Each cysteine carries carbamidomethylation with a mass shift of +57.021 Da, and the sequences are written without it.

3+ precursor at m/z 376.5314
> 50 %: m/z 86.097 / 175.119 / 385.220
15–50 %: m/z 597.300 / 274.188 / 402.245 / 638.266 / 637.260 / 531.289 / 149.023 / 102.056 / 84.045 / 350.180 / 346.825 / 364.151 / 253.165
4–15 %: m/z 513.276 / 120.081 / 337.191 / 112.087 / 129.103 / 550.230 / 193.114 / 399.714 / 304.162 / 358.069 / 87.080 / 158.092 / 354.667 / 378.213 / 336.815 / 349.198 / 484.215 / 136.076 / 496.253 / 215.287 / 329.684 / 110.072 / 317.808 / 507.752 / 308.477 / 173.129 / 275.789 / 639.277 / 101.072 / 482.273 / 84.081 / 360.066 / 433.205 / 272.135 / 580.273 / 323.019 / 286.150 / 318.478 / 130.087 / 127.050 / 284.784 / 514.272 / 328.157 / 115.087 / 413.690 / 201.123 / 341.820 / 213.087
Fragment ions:
175.12 y1
274.19 y2
402.25 y3
531.29 y4
507.75 y8++
385.22 b3
193.11 b3++
482.27 b4
597.30 b5
158.09 y1-NH3
513.28 y4-H2O
253.17 b2-NH3
580.27 b5-NH3
354.67 b6-H2O++
213.09 internal DP
272.14 internal RD
484.22 internal RDPD
84.05 Imm-E-H2O
86.10 Imm-L/I
101.07 Imm-Q
102.06 Imm-E
112.09 Imm-R-NH3
Proposed peptides:
* IRDPDEQVR	99%
Formula: C46H78N16O17 | Precursor error: -0.6 ppm | Share of listed intensity explained: 55% | Backbone bonds with an ion: 7 of 8 | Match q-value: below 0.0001 | Order taken from the database: R2-D3

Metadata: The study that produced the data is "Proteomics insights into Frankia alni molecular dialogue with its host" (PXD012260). Source organism: Frankia alni ACN14a. Recorded for this sample: strain: ACN14a. Protein cleavage by trypsin. What were the spectra measured on? Q Exactive.